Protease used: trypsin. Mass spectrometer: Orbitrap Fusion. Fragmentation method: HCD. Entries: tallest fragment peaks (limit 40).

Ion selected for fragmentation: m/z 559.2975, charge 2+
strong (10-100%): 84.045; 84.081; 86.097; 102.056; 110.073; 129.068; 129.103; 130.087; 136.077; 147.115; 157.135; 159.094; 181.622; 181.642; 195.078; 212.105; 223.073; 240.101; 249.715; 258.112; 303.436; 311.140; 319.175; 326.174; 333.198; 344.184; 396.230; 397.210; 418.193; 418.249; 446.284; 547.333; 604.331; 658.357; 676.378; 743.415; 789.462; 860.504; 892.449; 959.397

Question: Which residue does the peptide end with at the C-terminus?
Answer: Lysine, symbol K.

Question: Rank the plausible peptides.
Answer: {"EQAIETLWK": "99%"}

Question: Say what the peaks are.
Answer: 147.115 -> y1, 333.198 -> y2, 446.284 -> y3, 547.333 -> y4, 676.378 -> y5, 789.462 -> y6, 860.504 -> y7, 258.112 -> b2, 129.103 -> y1-H2O, 130.087 -> y1-NH3, 240.101 -> b2-H2O, 311.140 -> b3-H2O, 102.056 -> a1, 84.045 -> imm(E-H2O), 84.081 -> imm(K-NH3), 86.097 -> imm(L/I), 159.094 -> imm(W)

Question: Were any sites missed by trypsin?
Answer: Missed sites: 0.

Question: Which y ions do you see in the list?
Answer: y1, y2, y3, y4, y5, y6 and y7.

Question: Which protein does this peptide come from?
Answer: phosphoglucomutase (alpha-D-glucose-1,6-bisphosphate-dependent) (AT9943_LOCUS2029, A0A7G2DSK9), residues 122 to 130 (shared; other genes: 4).

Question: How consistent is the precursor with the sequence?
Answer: The theoretical m/z is 559.2980, which gives an error of -1.0 ppm.